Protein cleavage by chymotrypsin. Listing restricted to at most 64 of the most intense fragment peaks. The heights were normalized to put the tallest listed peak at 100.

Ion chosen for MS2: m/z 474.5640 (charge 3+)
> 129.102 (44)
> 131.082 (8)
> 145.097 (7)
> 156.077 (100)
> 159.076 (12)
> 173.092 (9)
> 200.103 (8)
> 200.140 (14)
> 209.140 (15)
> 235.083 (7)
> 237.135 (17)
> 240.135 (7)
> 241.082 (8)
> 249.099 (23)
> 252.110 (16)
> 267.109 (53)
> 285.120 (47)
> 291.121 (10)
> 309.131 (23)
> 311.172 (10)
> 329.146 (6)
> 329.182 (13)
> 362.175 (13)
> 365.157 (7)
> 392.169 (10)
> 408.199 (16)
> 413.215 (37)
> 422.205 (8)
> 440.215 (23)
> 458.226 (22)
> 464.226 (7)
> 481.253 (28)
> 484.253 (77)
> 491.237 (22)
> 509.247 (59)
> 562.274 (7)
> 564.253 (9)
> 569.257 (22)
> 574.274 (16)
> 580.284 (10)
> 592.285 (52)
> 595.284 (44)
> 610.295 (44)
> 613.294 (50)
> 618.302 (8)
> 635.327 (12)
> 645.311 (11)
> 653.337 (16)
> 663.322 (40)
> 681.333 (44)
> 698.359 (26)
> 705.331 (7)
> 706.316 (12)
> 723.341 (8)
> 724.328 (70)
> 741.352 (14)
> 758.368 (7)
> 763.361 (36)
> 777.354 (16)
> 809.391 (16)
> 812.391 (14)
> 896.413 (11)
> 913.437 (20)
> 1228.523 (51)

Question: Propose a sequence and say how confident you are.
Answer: TGNHVTAQEAKEH - very strong

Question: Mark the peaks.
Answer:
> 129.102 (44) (unassigned)
> 131.082 (8) (a2)
> 145.097 (7) (internal TA-CO)
> 156.077 (100) (y1)
> 159.076 (12) (b2)
> 173.092 (9) (internal TA)
> 200.103 (8) (internal AQ)
> 200.140 (14) (internal AK)
> 209.140 (15) (internal HV-CO)
> 235.083 (7) (unassigned)
> 237.135 (17) (internal HV)
> 240.135 (7) (unassigned)
> 241.082 (8) (unassigned)
> 249.099 (23) (unassigned)
> 252.110 (16) (internal NH)
> 267.109 (53) (y2-H2O)
> 285.120 (47) (y2)
> 291.121 (10) (unassigned)
> 309.131 (23) (internal GNH)
> 311.172 (10) (internal EAK-H2O)
> 329.146 (6) (internal AQE)
> 329.182 (13) (internal EAK)
> 362.175 (13) (y6-H2O++)
> 365.157 (7) (unassigned)
> 392.169 (10) (b4-H2O)
> 408.199 (16) (internal GNHV)
> 413.215 (37) (y3)
> 422.205 (8) (unassigned)
> 440.215 (23) (unassigned)
> 458.226 (22) (internal EAKE)
> 464.226 (7) (unassigned)
> 481.253 (28) (a5)
> 484.253 (77) (y4)
> 491.237 (22) (b5-H2O)
> 509.247 (59) (b5)
> 562.274 (7) (unassigned)
> 564.253 (9) (unassigned)
> 569.257 (22) (unassigned)
> 574.274 (16) (unassigned)
> 580.284 (10) (unassigned)
> 592.285 (52) (b6-H2O)
> 595.284 (44) (y5-H2O)
> 610.295 (44) (b6)
> 613.294 (50) (y5)
> 618.302 (8) (unassigned)
> 635.327 (12) (unassigned)
> 645.311 (11) (unassigned)
> 653.337 (16) (a7)
> 663.322 (40) (b7-H2O)
> 681.333 (44) (b7)
> 698.359 (26) (unassigned)
> 705.331 (7) (unassigned)
> 706.316 (12) (unassigned)
> 723.341 (8) (y6-H2O)
> 724.328 (70) (y6-NH3)
> 741.352 (14) (y6)
> 758.368 (7) (unassigned)
> 763.361 (36) (unassigned)
> 777.354 (16) (unassigned)
> 809.391 (16) (b8)
> 812.391 (14) (y7)
> 896.413 (11) (y8-NH3)
> 913.437 (20) (y8)
> 1228.523 (51) (unassigned)

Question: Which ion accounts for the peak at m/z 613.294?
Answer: m/z 613.294: y5, the last 5 residues (EAKEH), charge 1+.